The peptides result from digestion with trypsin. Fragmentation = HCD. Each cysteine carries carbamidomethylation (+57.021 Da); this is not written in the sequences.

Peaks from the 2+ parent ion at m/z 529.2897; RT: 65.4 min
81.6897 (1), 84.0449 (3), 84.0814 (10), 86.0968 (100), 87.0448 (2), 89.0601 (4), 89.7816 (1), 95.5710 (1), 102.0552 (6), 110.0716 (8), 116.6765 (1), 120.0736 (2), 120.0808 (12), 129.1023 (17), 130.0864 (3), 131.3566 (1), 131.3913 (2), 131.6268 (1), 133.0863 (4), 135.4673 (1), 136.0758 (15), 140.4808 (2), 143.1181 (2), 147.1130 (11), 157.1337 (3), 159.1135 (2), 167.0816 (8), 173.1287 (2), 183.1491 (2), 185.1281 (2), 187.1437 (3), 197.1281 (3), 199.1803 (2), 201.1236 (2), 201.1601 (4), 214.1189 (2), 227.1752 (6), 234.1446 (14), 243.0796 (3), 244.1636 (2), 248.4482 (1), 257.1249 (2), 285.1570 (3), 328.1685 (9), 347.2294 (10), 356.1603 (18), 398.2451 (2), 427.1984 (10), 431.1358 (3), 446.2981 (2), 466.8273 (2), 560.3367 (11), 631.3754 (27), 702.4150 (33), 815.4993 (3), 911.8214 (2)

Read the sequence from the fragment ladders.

Precursor m/z = 529.2897, charge = 2+, neutral mass = 1056.565 Da.

y ladder, starting at 19.018 for water plus a proton, read from the C-terminus:
y1 147.1130: +128.0952 = K
y2 234.1446: +87.0316 = S
y3 347.2294: +113.0848 = L/I
y4 446.2981: +99.0687 = V
y5 560.3367: +114.0386 = N
y6 631.3754: +71.0387 = A
y7 702.4150: +71.0396 = A
y8 815.4993: +113.0843 = L/I
MH+ exceeds the last y ion by 242.07, corresponding to a gap (residues unknown)

b series, reading in from the N-terminus, initial value a proton (1.007):
b ion 243.0796: +242.0723 = a gap (residues unknown)
b ion 356.1603: +113.0807 = L/I
b ion 427.1984: +71.0381 = A

These singly charged ions give only part of the sequence: <242.0723>LAANVLSK. Mass does not tell L from I, so L stands for either.

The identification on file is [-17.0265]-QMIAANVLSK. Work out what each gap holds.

The gap of 242.0723 is [-17.0265]-QM, calculated 242.073.
The peptide's calculated mass is 1056.564 Da.

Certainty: 99%
Explained peaks:
86.0968: imm(L/I)
702.4150: y7
631.3754: y6
356.1603: b3
129.1023: y1-H2O
234.1446: y2
560.3367: y5
147.1130: y1
427.1984: b4
84.0814: imm(K-NH3)
347.2294: y3
328.1685: a3
285.1570: internal ANV
130.0864: y1-NH3
243.0796: b2
84.0449: a1
815.4993: y8
157.1337: internal IA-CO
446.2981: y4
257.1249: internal AAN
201.1236: internal LS
214.1189: internal NV
173.1287: internal LS-CO
185.1281: internal IA